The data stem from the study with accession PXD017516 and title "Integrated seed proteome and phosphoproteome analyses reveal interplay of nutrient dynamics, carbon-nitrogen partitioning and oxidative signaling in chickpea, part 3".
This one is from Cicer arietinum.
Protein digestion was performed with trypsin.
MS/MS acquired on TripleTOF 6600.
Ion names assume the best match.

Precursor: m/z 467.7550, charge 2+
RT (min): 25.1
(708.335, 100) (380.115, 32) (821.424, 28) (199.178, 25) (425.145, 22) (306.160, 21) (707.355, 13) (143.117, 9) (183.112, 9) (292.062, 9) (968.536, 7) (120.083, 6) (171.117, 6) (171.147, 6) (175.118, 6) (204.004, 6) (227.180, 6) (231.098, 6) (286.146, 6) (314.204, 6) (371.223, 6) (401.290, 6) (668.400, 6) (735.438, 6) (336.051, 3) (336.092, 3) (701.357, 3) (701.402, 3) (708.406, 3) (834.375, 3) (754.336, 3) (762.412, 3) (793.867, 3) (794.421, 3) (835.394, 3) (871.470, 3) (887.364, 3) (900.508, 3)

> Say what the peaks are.
708.335 y6 | 821.424 y7 | 199.178 a2 | 306.160 y2 | 175.118 y1 | 314.204 b3

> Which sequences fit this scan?
ILSSLDMR
Confidence: confident
Not ruled out: none close

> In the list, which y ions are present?
y1, y2, y6 and y7.

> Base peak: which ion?
The ion y6 accounts for m/z 708.335: the last 6 residues (SSLDMR), charge 1+.